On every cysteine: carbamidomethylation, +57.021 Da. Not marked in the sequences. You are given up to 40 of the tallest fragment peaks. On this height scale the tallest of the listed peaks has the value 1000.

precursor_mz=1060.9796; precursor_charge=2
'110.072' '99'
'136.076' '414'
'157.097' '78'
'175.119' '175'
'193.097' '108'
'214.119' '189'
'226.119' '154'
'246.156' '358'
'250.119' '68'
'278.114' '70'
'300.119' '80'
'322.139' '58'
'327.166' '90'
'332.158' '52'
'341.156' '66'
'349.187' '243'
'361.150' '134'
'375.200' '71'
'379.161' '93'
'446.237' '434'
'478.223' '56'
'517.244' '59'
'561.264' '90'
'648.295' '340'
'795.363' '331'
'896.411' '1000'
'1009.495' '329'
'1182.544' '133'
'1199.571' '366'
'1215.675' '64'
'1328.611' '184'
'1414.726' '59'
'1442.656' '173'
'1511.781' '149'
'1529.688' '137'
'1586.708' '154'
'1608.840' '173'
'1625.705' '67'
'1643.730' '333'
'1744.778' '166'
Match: VGGYTGGSNEW[+3.9949]ITFSDAEAR [good]
Mods: oxidation to kynurenine on W11 | Formula: C91H133N25O34 | Cleavages seen: 18 of 19 | Protein: Replication protein A subunit (SFRICE_006183, A0A2H1WY01) | Position in protein: 416-435 | Organism: Spodoptera frugiperda | Residues whose order the peaks leave open: V1-G2
Annotation: 136.076 = immonium Y, 157.097 = b2, 175.119 = y1, 214.119 = b3, 246.156 = y2, 278.114 = GGY internal, 322.139 = GYT internal, 375.200 = y3, 379.161 = GGYT internal, 446.237 = y4, 517.244 = b6-18, 561.264 = y5, 648.295 = y6, 795.363 = y7, 896.411 = y8, 1009.495 = y9, 1182.544 = y10-17, 1199.571 = y10, 1328.611 = y11, 1442.656 = y12, 1529.688 = y13, 1586.708 = y14, 1643.730 = y15, 1744.778 = y16

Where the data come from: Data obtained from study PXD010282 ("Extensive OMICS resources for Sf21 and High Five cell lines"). The study's record names Spodoptera frugiperda and Trichoplusia ni. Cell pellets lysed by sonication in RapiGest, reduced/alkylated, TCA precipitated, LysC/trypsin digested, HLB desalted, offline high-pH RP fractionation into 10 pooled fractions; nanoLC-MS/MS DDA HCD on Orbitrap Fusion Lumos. Recorded for this sample: strain: Sf21; material: cells; extract: tryptic peptides, high pH reversed-phase prefractionated; method: MaxQuant Andromeda peak list, HCD FTMS. Peptides were produced with trypsin as the protease. Processing: isotope clusters collapsed and converted to charge 1; other peaks left as measured.